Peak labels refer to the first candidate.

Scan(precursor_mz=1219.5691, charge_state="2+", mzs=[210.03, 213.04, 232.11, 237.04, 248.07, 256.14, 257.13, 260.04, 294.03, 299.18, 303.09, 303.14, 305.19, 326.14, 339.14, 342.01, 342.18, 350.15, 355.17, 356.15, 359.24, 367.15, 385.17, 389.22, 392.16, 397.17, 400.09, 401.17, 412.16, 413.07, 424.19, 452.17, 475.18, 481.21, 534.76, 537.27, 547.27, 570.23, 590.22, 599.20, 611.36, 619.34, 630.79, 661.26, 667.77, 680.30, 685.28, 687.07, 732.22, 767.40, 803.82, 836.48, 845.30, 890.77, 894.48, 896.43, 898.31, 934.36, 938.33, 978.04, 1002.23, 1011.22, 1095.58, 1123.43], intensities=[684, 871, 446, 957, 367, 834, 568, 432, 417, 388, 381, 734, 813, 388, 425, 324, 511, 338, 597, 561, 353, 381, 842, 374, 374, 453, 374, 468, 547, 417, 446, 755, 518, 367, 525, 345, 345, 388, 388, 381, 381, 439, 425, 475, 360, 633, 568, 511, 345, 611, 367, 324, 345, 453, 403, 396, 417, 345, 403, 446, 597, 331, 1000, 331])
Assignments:
305.19: y3
619.34: y6
894.48: y8
356.15: b4
Proposed peptide: NGSPAESC[+57.0215]ENGQLSLQFSNLGTK (confidence 0.60)

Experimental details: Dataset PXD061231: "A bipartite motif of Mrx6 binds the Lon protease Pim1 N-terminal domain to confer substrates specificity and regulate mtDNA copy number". The sample under study is from Saccharomyces cerevisiae. Conditions of this sample: material: mitochondria. Protein digestion was performed with trypsin. The instrument used was impact II. Peaks come from MaxQuant's processed lists, in which most multiply charged fragments are given as 1+.